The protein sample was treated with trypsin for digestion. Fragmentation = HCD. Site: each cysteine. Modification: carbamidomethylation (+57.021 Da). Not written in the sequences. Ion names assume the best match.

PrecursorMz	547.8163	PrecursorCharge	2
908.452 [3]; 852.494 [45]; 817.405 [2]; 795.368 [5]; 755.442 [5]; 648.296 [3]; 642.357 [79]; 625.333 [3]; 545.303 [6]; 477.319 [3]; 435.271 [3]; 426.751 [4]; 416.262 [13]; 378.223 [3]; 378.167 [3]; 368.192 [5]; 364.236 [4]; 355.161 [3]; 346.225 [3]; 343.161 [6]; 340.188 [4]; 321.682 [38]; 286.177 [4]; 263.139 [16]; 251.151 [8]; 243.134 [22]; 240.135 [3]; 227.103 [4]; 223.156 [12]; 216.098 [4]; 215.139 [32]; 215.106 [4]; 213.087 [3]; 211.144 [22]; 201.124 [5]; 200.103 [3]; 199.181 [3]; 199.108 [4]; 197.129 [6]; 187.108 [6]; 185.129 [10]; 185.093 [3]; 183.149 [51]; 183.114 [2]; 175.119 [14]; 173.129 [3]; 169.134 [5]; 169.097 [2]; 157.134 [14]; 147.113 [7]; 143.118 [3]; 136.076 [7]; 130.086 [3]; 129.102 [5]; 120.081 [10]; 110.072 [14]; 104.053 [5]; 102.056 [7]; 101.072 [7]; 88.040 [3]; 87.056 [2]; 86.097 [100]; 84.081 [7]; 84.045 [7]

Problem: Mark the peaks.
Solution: 175.119: y(1) +R, 416.262: y(4) +GAI, 545.303: y(5) +E, 642.357: y(6) +P, 321.682: y(6)(2+), 755.442: y(7) +L, 378.223: y(7)(2+), 852.494: y(8) +P, 426.751: y(8)(2+), 243.134: b(2) +IE, 340.188: b(3) +P, 625.333: y(6)-NH3, 215.139: a(2), 157.134: internal-AI-CO, 183.149: internal-PL-CO, 185.129: internal-AI, 199.108: internal-EP-CO, 211.144: internal-PL, 227.103: internal-EP, 355.161: internal-PEGA, 84.045: immonium E-H2O, 86.097: immonium L/I, 102.056: immonium E

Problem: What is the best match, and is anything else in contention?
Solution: IEPLPEGAIR
Chance of being right: 85%
Close rivals: anything else 15%

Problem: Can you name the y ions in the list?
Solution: y1, y4, y5, y6, y7 and y8.

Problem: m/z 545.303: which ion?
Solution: mz=545.303; ion=y(5); description=the last 5 residues (EGAIR), charge 1+